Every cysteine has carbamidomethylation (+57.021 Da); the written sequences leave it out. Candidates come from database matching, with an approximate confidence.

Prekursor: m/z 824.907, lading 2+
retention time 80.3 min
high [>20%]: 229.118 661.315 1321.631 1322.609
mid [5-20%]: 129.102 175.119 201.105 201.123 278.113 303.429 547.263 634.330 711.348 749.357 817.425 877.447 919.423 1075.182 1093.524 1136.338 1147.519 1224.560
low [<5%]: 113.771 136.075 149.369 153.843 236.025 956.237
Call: DLVPMSEKDMQSIR
Match confidence: 99%
Calculated monoisotopic mass: 1647.7960 Da
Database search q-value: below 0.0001
Protein match: Oligopeptide ABC transporter ATP-binding protein (BATR1942_03365, A0ABM5LUV5)
Position in protein: 76-89
Precursor neutral mass: 1647.799 Da
Fragment annotation: y1 at 175.119 | y5 at 634.330 | y6 at 749.357 | y7 at 877.447 | y9 at 1093.524 | y9^2+ at 547.263 | y10 at 1224.560 | y11 at 1321.631 | y11^2+ at 661.315 | b2 at 229.118 | a2 at 201.123

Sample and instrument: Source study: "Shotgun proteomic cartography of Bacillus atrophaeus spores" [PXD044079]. The sample was taken from Bacillus atrophaeus ATCC 9372. The sample: strain: ATCC 9372; material: spores; extract: SDS-PAGE single band, trypsin digest. Peptides were generated by digestion with trypsin. MS/MS acquired on Q Exactive HF.